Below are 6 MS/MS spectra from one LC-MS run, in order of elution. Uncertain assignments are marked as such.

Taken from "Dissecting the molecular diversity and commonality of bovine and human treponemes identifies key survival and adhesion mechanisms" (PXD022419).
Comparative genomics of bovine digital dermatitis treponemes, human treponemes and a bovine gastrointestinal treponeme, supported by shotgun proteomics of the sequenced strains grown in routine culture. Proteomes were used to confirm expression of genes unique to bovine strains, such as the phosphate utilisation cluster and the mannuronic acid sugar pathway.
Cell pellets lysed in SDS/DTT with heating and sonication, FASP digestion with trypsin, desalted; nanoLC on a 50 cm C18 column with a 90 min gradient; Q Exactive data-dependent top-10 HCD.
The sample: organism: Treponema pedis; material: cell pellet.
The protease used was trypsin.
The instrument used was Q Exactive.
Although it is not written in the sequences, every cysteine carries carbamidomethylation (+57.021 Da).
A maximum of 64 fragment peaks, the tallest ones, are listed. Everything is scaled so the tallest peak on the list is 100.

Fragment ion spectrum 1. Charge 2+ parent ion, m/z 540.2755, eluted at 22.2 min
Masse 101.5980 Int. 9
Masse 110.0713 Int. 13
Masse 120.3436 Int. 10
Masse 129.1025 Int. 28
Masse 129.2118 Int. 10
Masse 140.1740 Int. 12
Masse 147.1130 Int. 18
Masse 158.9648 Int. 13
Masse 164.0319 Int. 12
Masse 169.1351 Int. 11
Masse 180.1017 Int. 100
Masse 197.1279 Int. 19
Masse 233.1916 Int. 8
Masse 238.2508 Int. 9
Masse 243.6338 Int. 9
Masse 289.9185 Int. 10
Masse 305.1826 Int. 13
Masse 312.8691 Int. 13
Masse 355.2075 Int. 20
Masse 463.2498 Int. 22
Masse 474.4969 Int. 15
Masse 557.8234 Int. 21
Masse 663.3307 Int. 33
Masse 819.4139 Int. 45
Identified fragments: y1-H2O 129.1025 | y1 147.1130 | b2-CH4SO 197.1279 | y3 305.1826 | y5 463.2498 | y7 663.3307 | y9 819.4139
First choice: IM(+15.99)GVEASASAK
P(correct): 0.99
Close rivals: none

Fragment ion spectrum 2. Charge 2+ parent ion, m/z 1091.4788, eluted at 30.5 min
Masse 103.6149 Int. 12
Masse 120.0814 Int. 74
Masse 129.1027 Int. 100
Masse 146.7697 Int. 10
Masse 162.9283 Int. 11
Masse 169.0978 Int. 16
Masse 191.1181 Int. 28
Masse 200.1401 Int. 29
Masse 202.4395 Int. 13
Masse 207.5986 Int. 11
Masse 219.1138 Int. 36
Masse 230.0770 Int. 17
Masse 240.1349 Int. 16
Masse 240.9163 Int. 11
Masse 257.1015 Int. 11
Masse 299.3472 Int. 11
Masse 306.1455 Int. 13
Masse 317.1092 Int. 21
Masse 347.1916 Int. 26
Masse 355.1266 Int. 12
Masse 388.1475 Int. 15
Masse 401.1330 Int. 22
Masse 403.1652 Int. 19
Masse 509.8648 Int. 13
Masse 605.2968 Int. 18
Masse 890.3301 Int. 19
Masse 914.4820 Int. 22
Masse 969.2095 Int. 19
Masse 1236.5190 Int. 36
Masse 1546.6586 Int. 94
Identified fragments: imm F 120.0814 | internal-PA 169.0978 | a2 191.1181 | internal-AK 200.1401 | b2 219.1138 | internal-ND 230.0770 | internal-PAA 240.1349 | b3 306.1455 | internal-SND 317.1092 | y3 347.1916 | internal-ASND 388.1475 | b4-NH3 403.1652 | y12 1236.5190 | y16 1546.6586
First choice: FASNDTPAAASTEEGEGEAKAE
P(correct): 0.60
Close rivals: none

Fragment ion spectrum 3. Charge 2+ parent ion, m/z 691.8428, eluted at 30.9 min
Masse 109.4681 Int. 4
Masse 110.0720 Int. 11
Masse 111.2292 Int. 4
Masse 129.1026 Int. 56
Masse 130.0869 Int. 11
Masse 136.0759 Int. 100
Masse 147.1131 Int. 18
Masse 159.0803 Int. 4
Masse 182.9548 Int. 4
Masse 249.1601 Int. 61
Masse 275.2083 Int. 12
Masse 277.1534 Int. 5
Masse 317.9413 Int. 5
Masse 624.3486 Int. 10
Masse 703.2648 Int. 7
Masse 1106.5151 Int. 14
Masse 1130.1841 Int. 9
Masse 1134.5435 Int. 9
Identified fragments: imm H 110.0720 | y1-H2O 129.1026 | y1-NH3 130.0869 | imm Y 136.0759 | y1 147.1131 | a2 249.1601 | y2 275.2083 | b2 277.1534 | y4 624.3486 | y8 1106.5151
First choice: YLESHEWYKK
P(correct): 0.90
Close rivals: none

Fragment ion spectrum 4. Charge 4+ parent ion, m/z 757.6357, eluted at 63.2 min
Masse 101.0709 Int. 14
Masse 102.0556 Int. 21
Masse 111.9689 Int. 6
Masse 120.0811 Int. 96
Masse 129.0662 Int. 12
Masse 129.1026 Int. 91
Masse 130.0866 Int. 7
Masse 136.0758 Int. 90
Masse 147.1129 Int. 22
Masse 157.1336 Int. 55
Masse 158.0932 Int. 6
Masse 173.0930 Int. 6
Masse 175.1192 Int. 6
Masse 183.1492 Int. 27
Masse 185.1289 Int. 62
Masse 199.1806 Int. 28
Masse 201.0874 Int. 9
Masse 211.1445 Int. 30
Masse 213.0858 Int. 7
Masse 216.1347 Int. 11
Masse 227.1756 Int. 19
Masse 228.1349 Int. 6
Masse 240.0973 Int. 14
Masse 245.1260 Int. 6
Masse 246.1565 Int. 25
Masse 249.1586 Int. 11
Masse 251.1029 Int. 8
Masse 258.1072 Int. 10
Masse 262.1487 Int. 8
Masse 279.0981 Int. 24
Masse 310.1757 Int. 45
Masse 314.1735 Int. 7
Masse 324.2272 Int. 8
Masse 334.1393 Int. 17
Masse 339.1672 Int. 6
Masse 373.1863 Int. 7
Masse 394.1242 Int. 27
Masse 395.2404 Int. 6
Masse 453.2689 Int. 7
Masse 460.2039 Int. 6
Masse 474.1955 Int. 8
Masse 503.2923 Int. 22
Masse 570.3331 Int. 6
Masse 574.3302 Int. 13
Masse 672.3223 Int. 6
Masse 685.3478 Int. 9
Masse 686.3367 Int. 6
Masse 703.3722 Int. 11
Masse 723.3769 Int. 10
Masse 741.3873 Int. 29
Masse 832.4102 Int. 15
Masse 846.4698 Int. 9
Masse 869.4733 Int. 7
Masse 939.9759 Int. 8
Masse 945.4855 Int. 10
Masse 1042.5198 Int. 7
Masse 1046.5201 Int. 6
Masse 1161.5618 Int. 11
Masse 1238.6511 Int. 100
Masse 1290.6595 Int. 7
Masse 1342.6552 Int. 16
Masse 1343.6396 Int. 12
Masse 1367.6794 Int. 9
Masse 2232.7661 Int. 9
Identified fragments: imm Q 101.0709 | imm E 102.0556 | imm F 120.0811 | y1-H2O 129.1026 | y1-NH3 130.0866 | imm Y 136.0758 | y1 147.1129 | a2 157.1336 | b2 185.1289 | y2 310.1757 | b3 314.1735 | internal-ADF 334.1393 | internal-PFQ 373.1863 | internal-DSKE 460.2039 | internal-PDFN 474.1955 | y4 570.3331 | y5 685.3478 | b7-H2O 723.3769 | b7 741.3873 | y7 869.4733 | y11 1342.6552
First choice: LAEQGKNPFQLDSKEPDFNIADFIYK
P(correct): 0.90
Close rivals: none
Probable co-eluting peptide: YDDYLYFKDTLEEAGALSR, 3+, precursor 757.03. Ions: y1 175.1192 | y2 262.1487 | b2 279.0981 | b3 394.1242 | y5 503.2923 | y6 574.3302 | y7 703.3722 | y8 832.4102

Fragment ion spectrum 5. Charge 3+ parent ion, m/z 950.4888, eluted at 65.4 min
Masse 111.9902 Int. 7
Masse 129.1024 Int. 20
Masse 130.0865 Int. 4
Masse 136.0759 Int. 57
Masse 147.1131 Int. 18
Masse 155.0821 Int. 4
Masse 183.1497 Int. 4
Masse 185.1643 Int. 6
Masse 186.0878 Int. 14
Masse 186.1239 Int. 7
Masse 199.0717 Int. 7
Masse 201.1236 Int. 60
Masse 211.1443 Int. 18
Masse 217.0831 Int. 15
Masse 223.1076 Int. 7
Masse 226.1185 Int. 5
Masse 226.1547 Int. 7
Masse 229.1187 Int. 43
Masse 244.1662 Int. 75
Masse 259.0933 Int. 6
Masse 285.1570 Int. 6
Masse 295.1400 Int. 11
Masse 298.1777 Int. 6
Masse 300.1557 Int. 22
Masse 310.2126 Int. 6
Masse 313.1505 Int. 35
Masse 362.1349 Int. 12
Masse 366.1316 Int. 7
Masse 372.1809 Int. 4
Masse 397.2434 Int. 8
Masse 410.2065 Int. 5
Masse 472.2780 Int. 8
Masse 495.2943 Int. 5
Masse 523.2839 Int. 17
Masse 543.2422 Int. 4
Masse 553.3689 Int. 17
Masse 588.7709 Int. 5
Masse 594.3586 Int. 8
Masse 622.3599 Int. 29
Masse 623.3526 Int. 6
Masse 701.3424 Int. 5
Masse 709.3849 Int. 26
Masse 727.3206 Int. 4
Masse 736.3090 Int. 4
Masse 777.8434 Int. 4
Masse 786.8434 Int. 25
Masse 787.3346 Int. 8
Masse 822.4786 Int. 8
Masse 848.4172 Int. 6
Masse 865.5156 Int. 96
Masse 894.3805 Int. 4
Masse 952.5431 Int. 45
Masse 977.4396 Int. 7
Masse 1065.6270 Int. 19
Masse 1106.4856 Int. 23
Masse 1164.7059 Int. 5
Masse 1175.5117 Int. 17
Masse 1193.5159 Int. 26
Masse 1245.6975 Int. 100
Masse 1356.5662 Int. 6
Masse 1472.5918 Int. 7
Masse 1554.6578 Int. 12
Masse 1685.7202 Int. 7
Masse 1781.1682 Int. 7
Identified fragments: y1-H2O 129.1024 | y1-NH3 130.0865 | imm Y 136.0759 | y1 147.1131 | internal-PG 155.0821 | internal-PL-CO 183.1497 | internal-GK 186.1239 | internal-ES-H2O 199.0717 | a2 201.1236 | internal-PL 211.1443 | internal-ES 217.0831 | internal-PGA 226.1185 | y2-H2O 226.1547 | b2 229.1187 | y2 244.1662 | internal-EE 259.0933 | internal-LSP 298.1777 | b3 300.1557 | internal-PLV 310.2126 | internal-SPGA 313.1505 | internal-SYD 366.1316 | internal-VLSP 397.2434 | internal-PGASPL 523.2839 | y5 553.3689 | b7 701.3424 | b13-H2O^2 727.3206 | b13^2 736.3090 | b14-H2O^2 777.8434 | b14^2 786.8434 | b8 848.4172 | y9 865.5156 | y10 952.5431 | b9 977.4396 | y11 1065.6270 | b10 1106.4856 | y12 1164.7059 | b11-H2O 1175.5117 | b11 1193.5159 | b14-H2O 1554.6578
First choice: DLASGKEFEESYDTLVLSPGASPLVPK
P(correct): 0.99
Close rivals: none

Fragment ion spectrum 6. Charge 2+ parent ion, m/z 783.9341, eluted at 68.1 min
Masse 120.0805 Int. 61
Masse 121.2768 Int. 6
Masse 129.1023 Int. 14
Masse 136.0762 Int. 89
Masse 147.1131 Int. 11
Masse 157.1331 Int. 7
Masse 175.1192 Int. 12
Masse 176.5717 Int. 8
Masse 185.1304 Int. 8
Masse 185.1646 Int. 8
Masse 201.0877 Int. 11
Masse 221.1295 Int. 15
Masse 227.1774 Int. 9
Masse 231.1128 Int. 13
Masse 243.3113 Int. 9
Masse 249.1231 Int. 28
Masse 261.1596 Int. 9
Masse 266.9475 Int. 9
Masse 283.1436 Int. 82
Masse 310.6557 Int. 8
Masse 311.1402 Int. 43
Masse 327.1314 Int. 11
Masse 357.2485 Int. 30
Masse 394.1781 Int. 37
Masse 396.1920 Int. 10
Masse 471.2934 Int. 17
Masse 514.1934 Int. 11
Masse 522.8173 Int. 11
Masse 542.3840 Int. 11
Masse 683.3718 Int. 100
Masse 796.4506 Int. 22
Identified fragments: imm F 120.0805 | y1-H2O 129.1023 | imm Y 136.0762 | y1 147.1131 | internal-FT-CO 221.1295 | internal-FT-H2O 231.1128 | internal-FT 249.1231 | internal-FI 261.1596 | a2 283.1436 | b2 311.1402 | internal-PDN 327.1314 | y3 357.2485 | b3-H2O 394.1781 | internal-FTF 396.1920 | y4 471.2934 | y6 683.3718 | y7 796.4506
First choice: YFTFIVIPDNPIK
P(correct): 0.99
Close rivals: none